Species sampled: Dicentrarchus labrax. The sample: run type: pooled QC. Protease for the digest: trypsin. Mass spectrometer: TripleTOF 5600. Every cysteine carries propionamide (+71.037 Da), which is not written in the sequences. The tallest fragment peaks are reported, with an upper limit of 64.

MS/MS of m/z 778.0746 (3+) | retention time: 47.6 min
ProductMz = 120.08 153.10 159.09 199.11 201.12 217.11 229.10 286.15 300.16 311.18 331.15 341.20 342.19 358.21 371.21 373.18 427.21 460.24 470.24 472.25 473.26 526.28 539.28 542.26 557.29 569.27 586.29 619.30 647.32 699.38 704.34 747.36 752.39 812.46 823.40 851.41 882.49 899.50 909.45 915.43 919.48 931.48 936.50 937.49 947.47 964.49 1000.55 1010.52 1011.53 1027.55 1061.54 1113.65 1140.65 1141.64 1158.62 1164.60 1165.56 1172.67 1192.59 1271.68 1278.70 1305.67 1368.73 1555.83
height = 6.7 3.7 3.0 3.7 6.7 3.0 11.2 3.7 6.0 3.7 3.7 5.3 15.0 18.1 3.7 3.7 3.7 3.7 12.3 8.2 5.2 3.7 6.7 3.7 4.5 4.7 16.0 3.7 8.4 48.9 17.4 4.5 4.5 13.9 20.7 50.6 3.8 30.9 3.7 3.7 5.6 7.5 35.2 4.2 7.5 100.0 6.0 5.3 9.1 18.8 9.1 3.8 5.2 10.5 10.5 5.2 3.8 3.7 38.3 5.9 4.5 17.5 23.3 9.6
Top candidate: RVDFEGFLPMLQSIINNPNK (very strong)
Modified residues: none; Bonds covered: 14 of 19; Source protein: Myosin, light chain 1, alkali; skeletal, fast (myl1, A0A8C4DMM2); Position in protein: 105-124; Organism: Dicentrarchus labrax; Measured neutral mass: 2331.202 Da
Fragment assignments: 120.08 b(2)-NH3²⁺, 229.10 PM internal, 358.21 y(3), 371.21 b(3), 470.24 PMLQ internal, 472.25 y(4), 569.27 y(5)-NH3, 586.29 y(5), 647.32 b(5), 699.38 y(6), 704.34 b(6), 812.46 y(7), 851.41 b(7), 899.50 y(8), 936.50 a(8), 947.47 b(8)-NH3, 964.49 b(8), 1010.52 y(9)-NH3, 1027.55 y(9), 1061.54 b(9), 1140.65 y(10), 1192.59 b(10), 1271.68 y(11), 1305.67 b(11), 1368.73 y(12)